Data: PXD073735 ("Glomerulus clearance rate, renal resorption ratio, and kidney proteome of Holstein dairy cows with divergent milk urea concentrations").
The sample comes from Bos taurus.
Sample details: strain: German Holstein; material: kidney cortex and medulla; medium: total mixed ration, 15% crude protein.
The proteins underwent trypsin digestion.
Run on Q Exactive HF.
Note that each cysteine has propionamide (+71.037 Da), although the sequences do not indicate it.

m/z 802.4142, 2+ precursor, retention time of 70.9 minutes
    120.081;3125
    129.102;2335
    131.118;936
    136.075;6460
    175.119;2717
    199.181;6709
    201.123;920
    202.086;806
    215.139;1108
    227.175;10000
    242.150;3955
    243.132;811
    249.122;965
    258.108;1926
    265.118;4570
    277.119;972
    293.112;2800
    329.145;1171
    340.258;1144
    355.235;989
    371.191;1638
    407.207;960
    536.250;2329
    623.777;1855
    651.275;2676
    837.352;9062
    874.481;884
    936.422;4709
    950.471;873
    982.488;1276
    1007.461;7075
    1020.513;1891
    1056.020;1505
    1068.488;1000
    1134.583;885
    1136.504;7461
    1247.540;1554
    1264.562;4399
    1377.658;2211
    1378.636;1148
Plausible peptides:
1. LLIQEAVWDETMR	0.99
PTMs: none | Formula: C71H114N18O22S | Error: +3.9 ppm | Share of listed intensity explained: 66% | Backbone bonds with an ion: 10 of 12 | Protein match: Aldehyde dehydrogenase family 16 member A1 (ALDH16A1, A6QR56) | Species: Bos taurus | Neutral mass: 1602.814 Da
Marked peaks:
mz,ion
175.12,y1
199.18,a2
227.18,b2
242.15,internal IQ
258.11,internal QE
329.15,internal QEA
340.26,b3
355.24,internal LIQ
371.19,internal IQE
407.21,y3
536.25,y4
623.78,y10-H2O²⁺
651.28,y5
837.35,y6
936.42,y7
1007.46,y8
1136.50,y9
1247.54,y10-NH3
1264.56,y10